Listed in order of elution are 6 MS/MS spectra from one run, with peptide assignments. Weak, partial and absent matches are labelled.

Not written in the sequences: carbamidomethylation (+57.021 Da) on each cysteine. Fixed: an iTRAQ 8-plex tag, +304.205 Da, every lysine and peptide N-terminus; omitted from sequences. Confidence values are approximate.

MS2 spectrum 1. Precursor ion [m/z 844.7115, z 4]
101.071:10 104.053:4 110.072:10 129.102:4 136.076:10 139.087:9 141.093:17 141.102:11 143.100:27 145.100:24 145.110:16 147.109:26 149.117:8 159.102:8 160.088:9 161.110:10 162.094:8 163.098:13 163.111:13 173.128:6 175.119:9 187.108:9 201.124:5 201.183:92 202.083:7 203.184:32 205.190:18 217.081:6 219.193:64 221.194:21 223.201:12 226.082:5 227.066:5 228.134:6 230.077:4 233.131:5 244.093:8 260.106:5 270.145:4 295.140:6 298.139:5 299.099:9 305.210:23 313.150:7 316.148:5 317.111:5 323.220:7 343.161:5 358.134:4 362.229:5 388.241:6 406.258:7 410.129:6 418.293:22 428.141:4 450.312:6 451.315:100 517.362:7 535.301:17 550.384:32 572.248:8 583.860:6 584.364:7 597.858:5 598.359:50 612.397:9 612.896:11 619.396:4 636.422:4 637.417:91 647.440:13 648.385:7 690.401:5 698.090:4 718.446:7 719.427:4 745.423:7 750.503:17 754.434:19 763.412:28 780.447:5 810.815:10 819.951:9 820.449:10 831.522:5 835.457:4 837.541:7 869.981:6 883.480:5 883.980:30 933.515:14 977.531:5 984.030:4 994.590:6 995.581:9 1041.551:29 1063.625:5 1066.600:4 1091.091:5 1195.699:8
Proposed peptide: TEIDKPSQMQVTDVQDNSISVK selected as M+1
Confidence: almost certain, 98%
Other contenders: none
Explained peaks: 101.071 Imm-Q, 104.053 Imm-M, 295.140 internal-PSQ-H2O, 298.139 internal-VTD-H2O, 299.099 internal-DNS-H2O, 305.210 tag ion, 313.150 internal-PSQ, 316.148 internal-VTD, 317.111 internal-DNS, 343.161 internal-DVQ, 358.134 internal-QDN, 406.258 b1, 451.315 y1, 535.301 b2, 550.384 y2, 572.248 internal-PSQMQ, 598.359 b5²⁺, 637.417 y3, 648.385 b3, 690.401 b7²⁺, 745.423 b8-H2O²⁺, 750.503 y4, 754.434 b8²⁺, 763.412 b4, 819.951 b9²⁺, 820.449 b9²⁺ 13C, 837.541 y5, 883.980 b10²⁺, 933.515 b11²⁺, 984.030 b12²⁺, 1041.551 b13²⁺, 1066.600 y7, 1091.091 b14²⁺, 1195.699 b5

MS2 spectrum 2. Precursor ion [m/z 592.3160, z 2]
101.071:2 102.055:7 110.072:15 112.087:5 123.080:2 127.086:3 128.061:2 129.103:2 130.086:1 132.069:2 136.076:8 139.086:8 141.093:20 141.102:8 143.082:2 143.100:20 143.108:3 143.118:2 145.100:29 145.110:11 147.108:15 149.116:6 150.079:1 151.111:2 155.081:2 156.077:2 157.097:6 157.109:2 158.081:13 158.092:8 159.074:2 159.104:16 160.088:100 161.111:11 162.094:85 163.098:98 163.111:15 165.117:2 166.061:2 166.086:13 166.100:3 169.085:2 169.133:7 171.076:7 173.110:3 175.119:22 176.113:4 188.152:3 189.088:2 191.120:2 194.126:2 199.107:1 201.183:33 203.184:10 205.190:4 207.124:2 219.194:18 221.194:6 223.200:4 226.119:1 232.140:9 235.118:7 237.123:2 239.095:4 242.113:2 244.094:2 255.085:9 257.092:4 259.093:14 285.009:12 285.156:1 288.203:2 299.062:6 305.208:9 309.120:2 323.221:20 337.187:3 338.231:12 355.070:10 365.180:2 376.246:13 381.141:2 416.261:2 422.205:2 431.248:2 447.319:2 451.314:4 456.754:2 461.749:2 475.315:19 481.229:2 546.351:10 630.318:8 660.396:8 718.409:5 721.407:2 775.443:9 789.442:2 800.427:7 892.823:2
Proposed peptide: AVANETGAF
Confidence: more likely than not, 80%
Other contenders: none
Explained peaks: 102.055 Imm-E, 166.086 y1, 237.123 y2, 376.246 b1, 447.319 a2, 475.315 b2, 546.351 b3, 660.396 b4, 789.442 b5

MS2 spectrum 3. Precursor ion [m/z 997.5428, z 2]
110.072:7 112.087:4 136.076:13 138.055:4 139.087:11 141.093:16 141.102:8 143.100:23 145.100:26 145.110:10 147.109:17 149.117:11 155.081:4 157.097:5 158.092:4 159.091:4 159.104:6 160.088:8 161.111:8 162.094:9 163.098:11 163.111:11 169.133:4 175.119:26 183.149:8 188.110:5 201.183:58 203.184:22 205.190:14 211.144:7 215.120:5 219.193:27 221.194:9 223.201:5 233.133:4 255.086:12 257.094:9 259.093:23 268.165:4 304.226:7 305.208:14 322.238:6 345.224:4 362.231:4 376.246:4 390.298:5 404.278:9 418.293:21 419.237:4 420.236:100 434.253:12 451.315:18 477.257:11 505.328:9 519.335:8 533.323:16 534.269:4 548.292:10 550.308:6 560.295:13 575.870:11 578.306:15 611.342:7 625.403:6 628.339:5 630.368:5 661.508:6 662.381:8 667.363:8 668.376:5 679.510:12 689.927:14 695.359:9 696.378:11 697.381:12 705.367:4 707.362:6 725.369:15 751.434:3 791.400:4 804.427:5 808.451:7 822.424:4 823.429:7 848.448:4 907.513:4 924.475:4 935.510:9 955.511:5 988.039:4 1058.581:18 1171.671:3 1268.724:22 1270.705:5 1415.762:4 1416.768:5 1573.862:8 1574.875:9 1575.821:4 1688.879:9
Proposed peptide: DGTFPLPIGESVTVTR selected as M+1
Confidence: almost certain, 99%
Other contenders: none
Explained peaks: 112.087 Imm-R-NH3, 158.092 y1-NH3, 175.119 y1, 268.165 internal-PIG, 420.236 b1, 477.257 b2, 550.308 a3, 560.295 b3-H2O, 578.306 b3, 662.381 y6, 697.381 a4, 707.362 b4-H2O, 725.369 b4, 804.427 b5-H2O, 822.424 b5, 823.429 b5 13C, 848.448 y8, 907.513 a6, 935.510 b6, 988.039 p-H2O²⁺, 1058.581 y10, 1171.671 y11, 1268.724 y12, 1415.762 y13, 1416.768 y13 13C, 1573.862 y15, 1574.875 y15 13C

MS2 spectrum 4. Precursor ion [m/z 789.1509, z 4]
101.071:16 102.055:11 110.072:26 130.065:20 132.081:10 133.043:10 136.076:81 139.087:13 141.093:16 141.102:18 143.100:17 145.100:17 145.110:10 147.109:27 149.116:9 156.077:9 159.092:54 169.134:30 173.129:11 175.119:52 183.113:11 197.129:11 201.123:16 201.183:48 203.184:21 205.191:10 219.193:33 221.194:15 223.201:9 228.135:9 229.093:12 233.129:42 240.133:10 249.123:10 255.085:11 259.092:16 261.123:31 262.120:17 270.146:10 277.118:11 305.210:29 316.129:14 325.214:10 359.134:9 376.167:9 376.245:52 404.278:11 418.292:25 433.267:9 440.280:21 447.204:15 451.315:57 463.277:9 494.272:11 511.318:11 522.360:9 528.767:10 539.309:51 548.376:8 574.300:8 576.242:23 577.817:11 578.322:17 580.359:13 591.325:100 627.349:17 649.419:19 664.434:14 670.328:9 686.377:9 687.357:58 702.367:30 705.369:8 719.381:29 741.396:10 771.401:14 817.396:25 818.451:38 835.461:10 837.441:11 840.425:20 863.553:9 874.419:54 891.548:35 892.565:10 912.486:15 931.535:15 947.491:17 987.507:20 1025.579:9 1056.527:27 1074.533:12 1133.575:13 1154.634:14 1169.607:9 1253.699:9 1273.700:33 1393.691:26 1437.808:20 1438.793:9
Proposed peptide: AYYN(deam)GISLFNNPVPYWEVQPATFR selected as M+2
Confidence: highly likely, 90%
Other contenders: none
Explained peaks: 101.071 Imm-Q, 102.055 Imm-E, 136.076 Imm-Y, 159.092 Imm-W, 175.119 y1, 270.146 internal-PAT, 305.210 tag ion, 376.245 b1, 447.204 internal-PYW, 494.272 y4, 511.318 a2, 539.309 b2, 574.300 y5-NH3, 576.242 internal-PYWE, 591.325 y5, 702.367 b3, 719.381 y6, 817.396 b4, 818.451 y7, 874.419 b5, 947.491 y8, 987.507 b6, 1056.527 b7-H2O, 1074.533 b7, 1133.575 y9, 1169.607 b8-H2O, 1393.691 y11

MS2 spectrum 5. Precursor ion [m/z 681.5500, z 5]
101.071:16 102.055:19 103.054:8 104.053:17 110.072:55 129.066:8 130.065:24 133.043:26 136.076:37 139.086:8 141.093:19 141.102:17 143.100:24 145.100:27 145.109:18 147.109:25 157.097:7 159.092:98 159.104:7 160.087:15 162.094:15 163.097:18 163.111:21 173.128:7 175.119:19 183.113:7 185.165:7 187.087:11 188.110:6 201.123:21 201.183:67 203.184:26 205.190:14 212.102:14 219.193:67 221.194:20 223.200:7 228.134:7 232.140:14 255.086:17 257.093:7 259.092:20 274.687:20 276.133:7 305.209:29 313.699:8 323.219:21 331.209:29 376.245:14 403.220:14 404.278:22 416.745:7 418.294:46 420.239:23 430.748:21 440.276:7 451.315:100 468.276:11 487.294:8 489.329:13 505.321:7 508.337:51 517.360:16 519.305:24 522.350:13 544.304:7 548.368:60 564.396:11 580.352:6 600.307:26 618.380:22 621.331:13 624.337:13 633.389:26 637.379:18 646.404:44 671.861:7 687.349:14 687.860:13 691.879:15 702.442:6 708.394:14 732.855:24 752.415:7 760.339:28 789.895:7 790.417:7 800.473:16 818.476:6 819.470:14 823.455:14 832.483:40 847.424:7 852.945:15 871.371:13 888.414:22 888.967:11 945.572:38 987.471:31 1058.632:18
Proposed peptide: AIHYALNCCGLAGGVEQFISDICPK selected as M+2
Confidence: highly likely, 85%
Other contenders: none
Explained peaks: 101.071 Imm-Q, 102.055 Imm-E, 110.072 Imm-H, 133.043 Imm-C(cam), 136.076 Imm-Y, 274.687 y2²⁺, 305.209 tag ion, 313.699 b3²⁺, 376.245 b1, 430.748 b5²⁺, 451.315 y1, 487.294 b6²⁺, 489.329 b2, 544.304 b7²⁺, 548.368 y2, 624.337 b8²⁺, 708.394 y3, 732.855 b10²⁺, 987.471 b16-NH3²⁺

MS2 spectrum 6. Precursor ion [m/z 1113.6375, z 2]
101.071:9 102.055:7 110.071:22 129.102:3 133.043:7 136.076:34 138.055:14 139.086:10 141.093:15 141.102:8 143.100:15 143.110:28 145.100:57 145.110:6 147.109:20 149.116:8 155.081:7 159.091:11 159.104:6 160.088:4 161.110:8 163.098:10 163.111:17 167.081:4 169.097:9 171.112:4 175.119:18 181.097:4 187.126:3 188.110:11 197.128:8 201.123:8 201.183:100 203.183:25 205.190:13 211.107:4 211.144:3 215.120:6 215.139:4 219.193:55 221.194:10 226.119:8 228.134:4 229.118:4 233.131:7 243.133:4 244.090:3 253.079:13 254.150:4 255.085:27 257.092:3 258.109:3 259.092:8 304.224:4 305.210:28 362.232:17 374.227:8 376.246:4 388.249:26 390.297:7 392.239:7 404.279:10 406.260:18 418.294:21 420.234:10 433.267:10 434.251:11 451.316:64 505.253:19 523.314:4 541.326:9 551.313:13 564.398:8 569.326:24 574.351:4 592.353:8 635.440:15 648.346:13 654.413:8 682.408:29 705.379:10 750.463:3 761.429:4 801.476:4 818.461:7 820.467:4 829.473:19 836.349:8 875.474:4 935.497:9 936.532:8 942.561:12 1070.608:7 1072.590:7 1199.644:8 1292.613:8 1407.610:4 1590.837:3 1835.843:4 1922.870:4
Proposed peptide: TYLFLQEYLDAIK selected as M+1
Confidence: almost certain, 99%
Other contenders: none
Explained peaks: 101.071 Imm-Q, 102.055 Imm-E, 136.076 Imm-Y, 305.210 tag ion, 406.260 b1, 451.316 y1, 541.326 a2, 551.313 b2-H2O, 564.398 y2, 569.326 b2, 635.440 y3, 654.413 a3, 682.408 b3, 750.463 y4, 801.476 a4, 820.467 y11-NH3²⁺, 829.473 b4, 942.561 b5, 1070.608 b6, 1199.644 b7, 1590.837 b10

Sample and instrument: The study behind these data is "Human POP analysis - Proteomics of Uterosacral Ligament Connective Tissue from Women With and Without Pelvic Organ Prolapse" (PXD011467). Origin (species): Homo sapiens. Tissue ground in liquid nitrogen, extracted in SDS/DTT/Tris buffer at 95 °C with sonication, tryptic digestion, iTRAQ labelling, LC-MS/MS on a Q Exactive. Conditions of this sample: material: uterosacral ligament connective tissue. Digest: trypsin. Mass spectrometer: Q Exactive.